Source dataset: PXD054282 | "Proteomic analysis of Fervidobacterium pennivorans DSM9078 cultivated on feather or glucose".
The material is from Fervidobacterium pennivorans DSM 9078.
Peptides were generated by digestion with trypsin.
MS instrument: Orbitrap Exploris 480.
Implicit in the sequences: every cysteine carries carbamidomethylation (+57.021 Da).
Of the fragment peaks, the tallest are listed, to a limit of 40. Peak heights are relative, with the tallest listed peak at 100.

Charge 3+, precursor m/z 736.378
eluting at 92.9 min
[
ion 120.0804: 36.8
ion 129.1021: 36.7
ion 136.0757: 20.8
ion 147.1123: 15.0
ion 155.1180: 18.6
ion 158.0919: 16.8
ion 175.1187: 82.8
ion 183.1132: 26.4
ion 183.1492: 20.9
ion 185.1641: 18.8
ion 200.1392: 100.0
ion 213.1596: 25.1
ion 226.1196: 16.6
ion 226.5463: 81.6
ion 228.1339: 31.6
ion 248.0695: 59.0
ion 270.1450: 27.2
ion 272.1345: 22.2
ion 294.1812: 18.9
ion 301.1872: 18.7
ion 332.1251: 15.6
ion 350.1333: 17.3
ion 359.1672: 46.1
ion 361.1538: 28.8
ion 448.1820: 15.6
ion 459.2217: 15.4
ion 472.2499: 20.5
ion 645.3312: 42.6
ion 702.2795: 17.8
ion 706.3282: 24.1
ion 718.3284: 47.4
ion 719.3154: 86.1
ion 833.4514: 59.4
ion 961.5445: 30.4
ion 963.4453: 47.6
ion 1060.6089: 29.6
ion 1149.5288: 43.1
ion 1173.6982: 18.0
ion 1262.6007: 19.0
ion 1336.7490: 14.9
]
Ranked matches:
1. NLDSFMYYIVKPQQYGLK (0.90)
PTMs: none; Elemental formula: C104H155N23O28S; Theoretical neutral mass: 2206.1133 Da; Share of listed intensity explained: 32%; Bond coverage: 7 of 17; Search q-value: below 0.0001; Protein match: DNA ligase (ligA, H9UB41); Order not fixed by the main ion series: N1-L2, D3-Y7, P12-L17
Assigned peaks: y1 = 147.1123, y7 = 833.4514, y8 = 961.5445, y9 = 1060.6089, y10 = 1173.6982, y11 = 1336.7490, b2 = 228.1339, y1-H2O = 129.1021, a2 = 200.1392, int. DSF-H2O = 332.1251, int. DSF = 350.1333, immonium F = 120.0804, immonium Y = 136.0757